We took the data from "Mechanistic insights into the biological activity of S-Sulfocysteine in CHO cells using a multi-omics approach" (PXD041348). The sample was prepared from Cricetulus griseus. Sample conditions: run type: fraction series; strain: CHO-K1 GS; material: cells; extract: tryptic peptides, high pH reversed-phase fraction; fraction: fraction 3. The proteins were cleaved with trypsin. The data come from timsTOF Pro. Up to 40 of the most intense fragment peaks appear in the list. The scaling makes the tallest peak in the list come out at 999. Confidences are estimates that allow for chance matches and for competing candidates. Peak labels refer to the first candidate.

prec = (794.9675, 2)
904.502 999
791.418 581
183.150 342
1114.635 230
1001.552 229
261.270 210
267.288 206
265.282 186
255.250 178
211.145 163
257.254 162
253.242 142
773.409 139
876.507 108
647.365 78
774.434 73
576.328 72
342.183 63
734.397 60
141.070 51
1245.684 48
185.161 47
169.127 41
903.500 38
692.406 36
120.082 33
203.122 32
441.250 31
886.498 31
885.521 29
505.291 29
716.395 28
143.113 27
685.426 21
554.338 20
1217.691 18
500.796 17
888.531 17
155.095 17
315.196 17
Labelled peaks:
183.15	LP-CO internal
211.15	LP internal
342.18	PLM internal
441.25	PLMV internal
505.29	b2
554.34	PLMVI internal
576.33	b3
647.37	b4
685.43	y6
734.40	b5
773.41	b6-H2O
791.42	b6
876.51	a7
886.50	b7-H2O
904.50	b7
1001.55	b8
1114.64	b9
1245.68	b10
Assignment: (+304.21)-EAAASGLPLMVII (99%)
Calculated monoisotopic mass: 1587.9231 Da
From protein: Thioredoxin domain-containing protein 12 (Txndc12, A0A8C2QLA1)
Location: 47-59
Taxon: Cricetulus griseus
Peptide ends: one end was not made by the enzyme
Residues whose order the peaks leave open: E1-A2, V11-I13